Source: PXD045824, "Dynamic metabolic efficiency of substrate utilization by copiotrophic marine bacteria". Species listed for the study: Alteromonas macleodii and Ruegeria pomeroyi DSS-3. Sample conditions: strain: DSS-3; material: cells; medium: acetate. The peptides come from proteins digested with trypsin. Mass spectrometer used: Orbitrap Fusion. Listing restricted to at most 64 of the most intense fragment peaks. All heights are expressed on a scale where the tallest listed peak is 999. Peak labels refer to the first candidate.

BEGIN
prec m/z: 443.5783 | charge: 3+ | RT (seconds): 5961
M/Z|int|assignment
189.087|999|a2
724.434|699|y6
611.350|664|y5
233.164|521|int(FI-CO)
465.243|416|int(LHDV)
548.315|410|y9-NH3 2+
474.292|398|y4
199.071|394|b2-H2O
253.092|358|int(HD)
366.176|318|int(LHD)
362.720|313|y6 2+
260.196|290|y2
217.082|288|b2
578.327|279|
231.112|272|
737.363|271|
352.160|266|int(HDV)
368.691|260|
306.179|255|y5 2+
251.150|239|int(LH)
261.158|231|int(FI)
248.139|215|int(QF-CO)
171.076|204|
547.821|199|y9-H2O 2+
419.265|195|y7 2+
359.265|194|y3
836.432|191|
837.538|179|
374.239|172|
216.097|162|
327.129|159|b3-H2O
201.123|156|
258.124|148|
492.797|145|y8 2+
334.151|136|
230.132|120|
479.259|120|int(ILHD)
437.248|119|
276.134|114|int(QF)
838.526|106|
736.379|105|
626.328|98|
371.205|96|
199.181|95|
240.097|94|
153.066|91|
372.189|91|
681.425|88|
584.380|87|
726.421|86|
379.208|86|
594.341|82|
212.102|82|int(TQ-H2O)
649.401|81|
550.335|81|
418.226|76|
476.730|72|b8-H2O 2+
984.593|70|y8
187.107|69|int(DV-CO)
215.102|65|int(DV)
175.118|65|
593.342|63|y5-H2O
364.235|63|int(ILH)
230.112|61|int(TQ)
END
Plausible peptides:
* DTQFILHDVLK, probability 0.99
Molecular formula: C61H97N15O18
Cleavages seen: 8 of 10
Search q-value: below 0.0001
Species: Ruegeria pomeroyi
Precursor neutral mass: 1327.713 Da
Residues whose order the peaks leave open: D1-T2, L10-K11